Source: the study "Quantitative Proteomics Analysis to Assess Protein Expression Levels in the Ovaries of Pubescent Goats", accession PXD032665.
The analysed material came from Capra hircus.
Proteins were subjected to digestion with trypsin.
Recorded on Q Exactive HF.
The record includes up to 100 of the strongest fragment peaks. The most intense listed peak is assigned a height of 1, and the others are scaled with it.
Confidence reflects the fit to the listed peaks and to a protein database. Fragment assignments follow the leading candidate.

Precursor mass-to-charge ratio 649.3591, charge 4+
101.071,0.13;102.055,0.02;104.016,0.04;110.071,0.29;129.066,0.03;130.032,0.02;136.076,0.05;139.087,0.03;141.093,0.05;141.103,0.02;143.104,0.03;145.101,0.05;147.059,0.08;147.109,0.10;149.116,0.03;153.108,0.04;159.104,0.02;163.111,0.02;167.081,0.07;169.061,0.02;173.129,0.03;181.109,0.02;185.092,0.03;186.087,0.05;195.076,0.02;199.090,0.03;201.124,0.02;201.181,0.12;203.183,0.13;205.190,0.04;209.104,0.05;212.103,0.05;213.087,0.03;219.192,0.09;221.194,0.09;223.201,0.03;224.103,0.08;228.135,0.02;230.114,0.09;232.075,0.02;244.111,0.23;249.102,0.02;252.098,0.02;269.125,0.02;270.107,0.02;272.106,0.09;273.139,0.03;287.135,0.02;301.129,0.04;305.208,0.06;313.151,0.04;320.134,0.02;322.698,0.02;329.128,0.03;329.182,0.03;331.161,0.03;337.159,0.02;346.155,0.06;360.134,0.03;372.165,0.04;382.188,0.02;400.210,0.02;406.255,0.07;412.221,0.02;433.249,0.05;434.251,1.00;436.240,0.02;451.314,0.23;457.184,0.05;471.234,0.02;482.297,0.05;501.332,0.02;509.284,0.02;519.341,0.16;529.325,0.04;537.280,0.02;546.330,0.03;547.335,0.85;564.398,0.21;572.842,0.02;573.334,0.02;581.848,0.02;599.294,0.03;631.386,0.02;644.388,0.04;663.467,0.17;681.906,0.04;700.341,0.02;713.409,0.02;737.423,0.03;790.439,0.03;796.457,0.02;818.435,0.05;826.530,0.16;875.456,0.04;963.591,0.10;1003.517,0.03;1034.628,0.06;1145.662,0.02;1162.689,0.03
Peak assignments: y1 (451.314); y2 (564.398); y3 (663.467); y4 (826.530); y5 (963.591); y5^2+ (482.297); y6 (1034.628); y7 (1162.689); y7^2+ (581.848); y8^2+ (631.386); y9^2+ (681.906); y11^2+ (796.457); b1 (434.251); b2 (547.335); b3 (644.388); b4 (818.435); b5 (875.456); b6 (1003.517); y7-17 (1145.662); y7-17^2+ (573.334); y10-17^2+ (737.423); b2-18 (529.325); a1 (406.255); a2 (519.341); a4 (790.439); int TV-28 (173.129); int AH-28 (181.109); int GQ (186.087); int TV (201.124); int AH (209.104); int QT-18 (212.103); int VQ (228.135); int QT (230.114); int C(+71.04)G (232.075); int PC(+71.04)-28 (244.111); int GQT-18 (269.125); int PC(+71.04) (272.106); int GQT (287.135); int HY (301.129); int TQT-18 (313.151); int PC(+71.04)G (329.128); int QTV (329.182); int TQT (331.161); int QAH (337.159); int C(+71.04)GQ (360.134); int AHY (372.165); int PC(+71.04)GQ (457.184); int AHYV (471.234); imm(Q) (101.071); imm(E) (102.055); imm(H) (110.071); imm(Y) (136.076)
Candidates, best first:
  (+304.21)-ELPC(+71.04)GQTQTVQAHYVLK(+304.21) (good, 90%)
Mods: an iTRAQ 8-plex tag on the N-terminus, propionamide on C4 and an iTRAQ 8-plex tag on K17
Elemental formula: C101[13C]14H188N30[15N]2O33S
Calculated mass: 2593.4148 Da
Precursor mass error: -2.9 ppm
Matched intensity: 72%
Neutral mass: 2593.407 Da